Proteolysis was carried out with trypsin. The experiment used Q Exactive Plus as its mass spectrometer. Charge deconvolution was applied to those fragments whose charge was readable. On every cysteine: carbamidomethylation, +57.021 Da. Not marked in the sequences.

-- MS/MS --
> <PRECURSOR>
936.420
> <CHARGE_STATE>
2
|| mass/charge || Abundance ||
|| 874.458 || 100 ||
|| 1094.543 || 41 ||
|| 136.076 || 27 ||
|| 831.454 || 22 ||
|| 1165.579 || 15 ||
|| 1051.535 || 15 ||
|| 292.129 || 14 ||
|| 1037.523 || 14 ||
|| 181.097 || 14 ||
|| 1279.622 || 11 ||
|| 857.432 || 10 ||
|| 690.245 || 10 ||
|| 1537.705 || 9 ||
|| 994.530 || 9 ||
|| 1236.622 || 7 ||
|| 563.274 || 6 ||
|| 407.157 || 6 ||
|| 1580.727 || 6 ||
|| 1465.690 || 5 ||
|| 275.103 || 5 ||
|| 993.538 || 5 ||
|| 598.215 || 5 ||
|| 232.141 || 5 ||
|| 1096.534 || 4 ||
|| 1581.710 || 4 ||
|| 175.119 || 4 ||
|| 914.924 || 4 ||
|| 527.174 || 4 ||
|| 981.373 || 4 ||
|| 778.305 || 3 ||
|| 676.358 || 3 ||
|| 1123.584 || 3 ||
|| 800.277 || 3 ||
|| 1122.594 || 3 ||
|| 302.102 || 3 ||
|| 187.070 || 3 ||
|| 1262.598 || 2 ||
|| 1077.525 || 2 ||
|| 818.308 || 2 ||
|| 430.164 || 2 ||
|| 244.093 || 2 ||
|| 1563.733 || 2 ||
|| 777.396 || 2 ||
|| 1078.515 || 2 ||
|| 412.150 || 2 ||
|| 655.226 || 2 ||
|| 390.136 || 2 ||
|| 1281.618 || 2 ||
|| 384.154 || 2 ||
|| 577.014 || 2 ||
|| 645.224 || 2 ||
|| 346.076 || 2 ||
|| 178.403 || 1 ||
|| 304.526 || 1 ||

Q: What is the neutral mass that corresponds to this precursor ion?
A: Evaluating 2 × (m/z − 1.00728) gives 1870.825 Da.

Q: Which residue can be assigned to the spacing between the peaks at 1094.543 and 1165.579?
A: The gap amounts to 71.036; the matching residue is alanine (A) at residue mass 71.037.

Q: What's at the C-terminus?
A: It is arginine (R).

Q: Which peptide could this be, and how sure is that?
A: YQDGENAGYPTLCK[Carbamyl]GR (0.90)

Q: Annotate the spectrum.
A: 136.076 -> imm Y | 175.119 -> y1 | 187.070 -> int(GE) | 232.141 -> y2 | 244.093 -> int(QD) | 275.103 -> b2-NH3 | 292.129 -> b2 | 302.102 -> int(DGE) | 407.157 -> b3 | 430.164 -> int(QDGE) | 563.274 -> y4 | 676.358 -> y5 | 690.245 -> b6-NH3 | 778.305 -> b7 | 857.432 -> y7-NH3 | 874.458 -> y7 | 1037.523 -> y8 | 1077.525 -> y9-NH3 | 1078.515 -> y9-NH3 M+1 | 1094.543 -> y9 | 1165.579 -> y10 | 1262.598 -> y11-NH3 | 1279.622 -> y11 | 1465.690 -> y13 | 1580.727 -> y14 | 1581.710 -> y14 M+1

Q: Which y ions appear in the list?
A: y1, y2, y4, y5, y7, y8, y9, y10, y11, y13 and y14.

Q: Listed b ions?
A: b2, b3 and b7.